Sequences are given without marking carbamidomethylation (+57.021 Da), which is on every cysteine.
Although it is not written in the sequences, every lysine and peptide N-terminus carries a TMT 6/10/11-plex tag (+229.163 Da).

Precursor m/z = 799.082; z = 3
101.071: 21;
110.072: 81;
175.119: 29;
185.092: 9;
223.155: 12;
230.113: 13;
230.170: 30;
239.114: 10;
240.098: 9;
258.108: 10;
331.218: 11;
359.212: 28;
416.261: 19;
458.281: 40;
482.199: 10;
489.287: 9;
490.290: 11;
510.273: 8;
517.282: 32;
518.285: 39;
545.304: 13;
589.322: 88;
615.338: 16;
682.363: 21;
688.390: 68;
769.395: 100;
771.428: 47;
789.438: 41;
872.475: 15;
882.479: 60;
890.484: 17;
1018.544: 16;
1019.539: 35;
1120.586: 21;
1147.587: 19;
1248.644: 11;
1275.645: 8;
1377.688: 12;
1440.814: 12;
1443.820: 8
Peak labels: 175.119 y1+ | 416.261 y3+ | 545.304 y4+ | 682.363 y5+ | 769.395 y6+ | 882.479 y7+ | 1019.539 y8+ | 510.273 y8++ | 1120.586 y9+ | 1248.644 y10+ | 1377.688 y11+ | 359.212 b1+ | 458.281 b2+ | 589.322 b3+ | 688.390 b4+ | 789.438 b5+ | 890.484 b6+ | 1018.544 b7+ | 1147.587 b8+ | 1275.645 b9+ | 771.428 b5-H2O+ | 872.475 b6-H2O+ | 331.218 a1+ | 230.113 internal-TQ | 239.114 internal-TH | 240.098 internal-QE-H2O | 258.108 internal-QE | 482.199 internal-SHEQ | 101.071 Q immonium | 110.072 H immonium | 230.170 cleaved tag
Peptide candidates: {"EVMVTTQEQTHISHEQIR": 0.99}
PTMs: only the fixed ones
Calculated mass: 2394.2164 Da
Share of listed intensity explained: 86%
Species: Mus musculus
Observed mass: 2394.224 Da

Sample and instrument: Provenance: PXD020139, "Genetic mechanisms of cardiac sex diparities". Sampled organism(s): Mus musculus. The sample: material: heart; mixed conditions: sexes and strains or genotypes in one TMT set; fraction: 3. Digested with trypsin. The mass spectrometer used was Q Exactive HF, with HCD as the fragmentation method.